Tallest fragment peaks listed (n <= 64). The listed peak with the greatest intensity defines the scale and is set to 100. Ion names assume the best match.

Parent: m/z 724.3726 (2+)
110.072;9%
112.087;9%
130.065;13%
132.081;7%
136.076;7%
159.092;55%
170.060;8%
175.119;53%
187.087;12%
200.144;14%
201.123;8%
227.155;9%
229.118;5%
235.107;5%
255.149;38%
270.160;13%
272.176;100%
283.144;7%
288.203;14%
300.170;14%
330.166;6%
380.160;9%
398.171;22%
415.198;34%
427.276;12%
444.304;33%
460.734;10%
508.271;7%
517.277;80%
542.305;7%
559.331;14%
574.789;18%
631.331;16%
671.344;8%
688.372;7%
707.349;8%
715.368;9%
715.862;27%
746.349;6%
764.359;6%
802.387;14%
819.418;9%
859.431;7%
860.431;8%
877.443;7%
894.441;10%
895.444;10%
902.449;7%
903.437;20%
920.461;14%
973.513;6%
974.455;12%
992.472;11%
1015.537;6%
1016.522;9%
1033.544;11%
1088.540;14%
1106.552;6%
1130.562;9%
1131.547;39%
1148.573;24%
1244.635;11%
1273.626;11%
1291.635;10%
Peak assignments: y1 +R at 175.119; y3 +IR at 444.304; y4 +D at 559.331; y5 +E at 688.372; y6 +M at 819.418; y7 +T at 920.461; y7^2+ at 460.734; y8 +L at 1033.544; y8^2+ at 517.277; y9 +D at 1148.573; y9^2+ at 574.789; y10^2+ +I at 631.331; b2 +WI at 300.170; b3 +D at 415.198; b10 at 1273.626; y3-NH3 at 427.276; y4-NH3 at 542.305; y5-NH3 at 671.344; y6-NH3 at 802.387; y7-H2O at 902.449; y7-NH3 at 903.437; y8-H2O at 1015.537; y8-NH3 at 1016.522; y8-H2O^2+ at 508.271; y9-H2O at 1130.562; y9-NH3 at 1131.547; y10-NH3 at 1244.635; a2 at 272.176; p-H2O^2+ at 715.368; p-NH3^2+ at 715.862; internal-ID-CO at 201.123; internal-ID at 229.118; internal-DLT at 330.166; Imm-R-NH3 at 112.087; Imm-W at 159.092
First choice: WIDLTMEDIRR
Conf.: 98%
Monoisotopic mass: 1446.7289 Da | Mass error: +1.2 ppm | Share of listed intensity explained: 70% | Bonds covered: 9 of 10 | Taxon: Homo sapiens | Precursor neutral mass: 1446.731 Da | Order not fixed by the main ion series: I9-R10

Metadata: The sample was prepared from Homo sapiens. Sample details: strain: HEK293; material: cells; extract: total proteome; method: SILAC labelling; fraction: 12. The proteins underwent trypsin digestion. Precursor fragmentation: HCD.